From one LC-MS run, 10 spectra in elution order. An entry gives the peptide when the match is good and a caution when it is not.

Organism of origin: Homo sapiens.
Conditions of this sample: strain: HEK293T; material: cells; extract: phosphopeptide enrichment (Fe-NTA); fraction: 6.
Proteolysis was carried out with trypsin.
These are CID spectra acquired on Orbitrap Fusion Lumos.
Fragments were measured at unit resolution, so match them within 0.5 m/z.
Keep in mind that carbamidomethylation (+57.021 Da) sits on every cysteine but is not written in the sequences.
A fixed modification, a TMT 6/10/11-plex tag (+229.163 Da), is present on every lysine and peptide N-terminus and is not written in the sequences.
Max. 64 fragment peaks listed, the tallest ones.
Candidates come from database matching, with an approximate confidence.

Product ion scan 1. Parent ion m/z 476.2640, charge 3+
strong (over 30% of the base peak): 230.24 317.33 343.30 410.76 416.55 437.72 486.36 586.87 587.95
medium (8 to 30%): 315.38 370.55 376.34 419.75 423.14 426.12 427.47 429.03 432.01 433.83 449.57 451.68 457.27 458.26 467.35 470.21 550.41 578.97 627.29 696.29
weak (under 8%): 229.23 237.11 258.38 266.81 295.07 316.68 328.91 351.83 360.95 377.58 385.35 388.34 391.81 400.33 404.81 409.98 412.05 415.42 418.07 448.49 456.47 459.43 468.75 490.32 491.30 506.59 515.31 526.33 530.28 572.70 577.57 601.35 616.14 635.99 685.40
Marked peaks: 317.33 b1 | 376.34 y1 | 388.34 a2 | 416.55 b2 | 627.29 b4
Peptide: SVPNS[+79.9663]TRK (weak, 50%) or SVPNST[+79.9663]RK (very weak, 25%)

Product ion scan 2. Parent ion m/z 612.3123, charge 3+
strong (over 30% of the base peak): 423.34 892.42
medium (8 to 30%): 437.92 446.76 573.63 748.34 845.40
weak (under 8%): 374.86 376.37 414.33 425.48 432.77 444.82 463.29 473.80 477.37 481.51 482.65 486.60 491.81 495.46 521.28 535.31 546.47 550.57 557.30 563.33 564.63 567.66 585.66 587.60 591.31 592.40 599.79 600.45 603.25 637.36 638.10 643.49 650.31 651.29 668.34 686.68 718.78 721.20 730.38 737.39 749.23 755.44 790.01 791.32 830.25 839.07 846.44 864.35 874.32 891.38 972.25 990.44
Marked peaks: 376.37 y1 | 423.34 y6(2+) | 437.92 b2 | 446.76 b6-H3PO4(2+) | 491.81 y7(2+) | 521.28 b3-H3PO4 | 650.31 y10-H3PO4(2+) | 651.29 y4 | 668.34 b4-H3PO4 | 748.34 y5 | 749.23 y5 iso1 | 755.44 b5-H3PO4 | 845.40 y6 | 846.44 y6 iso1 | 892.42 b6-H3PO4 | 990.44 b6
Peptide: AHT[+79.9663]FSHPPSSTK (moderate, 70%) or AHTFS[+79.9663]HPPSSTK (very weak, 25%)

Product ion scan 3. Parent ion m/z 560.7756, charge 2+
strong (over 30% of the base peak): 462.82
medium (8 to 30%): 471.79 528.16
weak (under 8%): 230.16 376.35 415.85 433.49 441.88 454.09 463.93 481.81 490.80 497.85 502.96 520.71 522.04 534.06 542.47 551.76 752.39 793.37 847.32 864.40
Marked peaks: -
Peptide: none found

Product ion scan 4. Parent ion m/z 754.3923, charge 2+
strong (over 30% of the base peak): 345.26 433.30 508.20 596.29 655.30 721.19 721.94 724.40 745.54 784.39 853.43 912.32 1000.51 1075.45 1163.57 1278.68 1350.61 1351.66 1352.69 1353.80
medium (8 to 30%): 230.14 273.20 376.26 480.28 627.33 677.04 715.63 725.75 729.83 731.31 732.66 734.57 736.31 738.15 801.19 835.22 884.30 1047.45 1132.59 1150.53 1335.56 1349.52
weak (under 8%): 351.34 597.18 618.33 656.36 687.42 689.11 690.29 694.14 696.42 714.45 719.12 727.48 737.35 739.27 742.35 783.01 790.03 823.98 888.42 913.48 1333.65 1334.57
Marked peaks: 345.26 b1 | 376.26 y1 | 433.30 y2 | 480.28 a2 | 508.20 b2 | 596.29 y3 | 597.18 y3 iso1 | 627.33 a3 | 655.30 b3 | 656.36 b3 iso1 | 724.40 y4 | 745.54 precursor-H2O(2+) | 784.39 b4 | 853.43 y5 | 912.32 b5 | 913.48 b5 iso1 | 1000.51 y6 | 1047.45 a6 | 1075.45 b6 | 1132.59 b7 | 1163.57 y7
Peptide: DYFEQYGK (very strong, 99%)

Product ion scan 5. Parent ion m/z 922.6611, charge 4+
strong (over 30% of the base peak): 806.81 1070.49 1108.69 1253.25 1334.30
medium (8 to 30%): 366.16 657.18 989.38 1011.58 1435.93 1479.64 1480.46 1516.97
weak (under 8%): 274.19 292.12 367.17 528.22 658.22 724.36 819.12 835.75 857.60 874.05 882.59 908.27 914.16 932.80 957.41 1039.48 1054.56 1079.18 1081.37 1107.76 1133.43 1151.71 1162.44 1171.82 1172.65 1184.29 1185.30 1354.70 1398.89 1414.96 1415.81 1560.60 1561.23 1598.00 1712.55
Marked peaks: -
Peptide: no peptide assigned

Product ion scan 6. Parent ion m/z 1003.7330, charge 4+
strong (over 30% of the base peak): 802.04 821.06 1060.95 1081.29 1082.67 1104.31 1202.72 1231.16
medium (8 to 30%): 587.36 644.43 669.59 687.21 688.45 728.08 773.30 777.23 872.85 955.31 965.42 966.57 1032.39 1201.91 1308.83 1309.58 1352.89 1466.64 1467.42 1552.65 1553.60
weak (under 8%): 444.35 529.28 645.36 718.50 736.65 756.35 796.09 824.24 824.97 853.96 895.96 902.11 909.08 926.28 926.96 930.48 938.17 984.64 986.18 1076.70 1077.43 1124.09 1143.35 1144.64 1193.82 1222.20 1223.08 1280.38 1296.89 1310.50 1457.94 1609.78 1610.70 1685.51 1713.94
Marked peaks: -
Peptide: not identified

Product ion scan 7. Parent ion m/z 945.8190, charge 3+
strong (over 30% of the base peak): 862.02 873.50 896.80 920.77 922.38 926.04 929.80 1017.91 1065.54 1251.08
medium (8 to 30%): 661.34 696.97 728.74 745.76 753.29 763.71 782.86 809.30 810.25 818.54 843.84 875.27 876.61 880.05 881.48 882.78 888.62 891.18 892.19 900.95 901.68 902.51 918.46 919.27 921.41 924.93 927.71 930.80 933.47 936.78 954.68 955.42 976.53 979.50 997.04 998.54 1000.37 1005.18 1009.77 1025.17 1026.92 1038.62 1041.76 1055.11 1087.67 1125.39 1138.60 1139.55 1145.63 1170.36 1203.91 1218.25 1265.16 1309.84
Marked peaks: -
Peptide: unassigned

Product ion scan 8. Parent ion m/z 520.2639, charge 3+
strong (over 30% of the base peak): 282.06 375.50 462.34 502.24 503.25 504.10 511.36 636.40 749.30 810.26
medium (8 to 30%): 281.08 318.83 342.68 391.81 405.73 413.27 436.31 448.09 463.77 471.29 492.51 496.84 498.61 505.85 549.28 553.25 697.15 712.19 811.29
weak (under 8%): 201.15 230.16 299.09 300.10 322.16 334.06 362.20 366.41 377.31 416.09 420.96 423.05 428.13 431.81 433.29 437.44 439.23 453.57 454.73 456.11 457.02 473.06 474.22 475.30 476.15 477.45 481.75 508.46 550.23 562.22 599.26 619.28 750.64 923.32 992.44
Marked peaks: 318.83 y5(2+) | 322.16 y2 | 375.50 y6(2+) | 405.73 b5(2+) | 413.27 b6-H3PO4(2+) | 431.81 y7(2+) | 436.31 y3 | 437.44 y3 iso1 | 462.34 b6(2+) | 496.84 b7-H2O(2+) | 505.85 b7(2+) | 549.28 y4 | 550.23 y4 iso1 | 553.25 b8-H2O(2+) | 562.22 b8(2+) | 599.26 b4-H3PO4 | 636.40 y5 | 697.15 b4 | 712.19 b5-H3PO4 | 749.30 y6 | 810.26 b5 | 811.29 b5 iso1 | 923.32 b6 | 992.44 b7-H2O
Peptide: ANS[+79.9663]DIISLNFR (strong, 90%)

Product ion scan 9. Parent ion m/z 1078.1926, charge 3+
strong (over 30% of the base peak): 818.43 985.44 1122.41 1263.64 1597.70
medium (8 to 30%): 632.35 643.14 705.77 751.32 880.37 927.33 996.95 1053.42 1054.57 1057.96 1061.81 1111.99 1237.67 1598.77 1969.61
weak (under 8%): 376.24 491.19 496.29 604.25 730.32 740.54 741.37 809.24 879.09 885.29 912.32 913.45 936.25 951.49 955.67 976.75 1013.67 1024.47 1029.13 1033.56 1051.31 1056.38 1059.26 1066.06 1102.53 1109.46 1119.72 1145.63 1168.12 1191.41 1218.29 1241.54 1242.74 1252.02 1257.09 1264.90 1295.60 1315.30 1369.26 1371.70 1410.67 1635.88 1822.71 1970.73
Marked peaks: -
Peptide: no reliable match

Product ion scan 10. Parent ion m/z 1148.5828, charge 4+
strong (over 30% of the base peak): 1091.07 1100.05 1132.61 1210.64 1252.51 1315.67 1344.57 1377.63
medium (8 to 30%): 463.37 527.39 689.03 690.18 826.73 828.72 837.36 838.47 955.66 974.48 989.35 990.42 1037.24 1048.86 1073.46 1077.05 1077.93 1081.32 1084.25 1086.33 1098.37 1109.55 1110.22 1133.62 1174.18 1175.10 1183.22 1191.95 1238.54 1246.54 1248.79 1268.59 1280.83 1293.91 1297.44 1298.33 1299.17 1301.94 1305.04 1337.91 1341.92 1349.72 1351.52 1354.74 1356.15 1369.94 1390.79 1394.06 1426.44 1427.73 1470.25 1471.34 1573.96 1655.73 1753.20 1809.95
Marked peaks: 463.37 y2 | 527.39 b3 | 826.73 b11(2+) | 837.36 y5 | 838.47 y5 iso1 | 955.66 b13(2+) | 974.48 y6 | 1183.22 b17-H2O(2+) | 1191.95 b17(2+) | 1210.64 y19-H2O(2+) | 1248.79 b18(2+) | 1252.51 b29(3+) | 1298.33 b19(2+) | 1341.92 y21(2+) | 1390.79 y10 | 1753.20 b27(2+)
Peptide: SPLPPEEEAKDEEEDQTLVNLDTYTSDLHFQVSK (strong, 90%)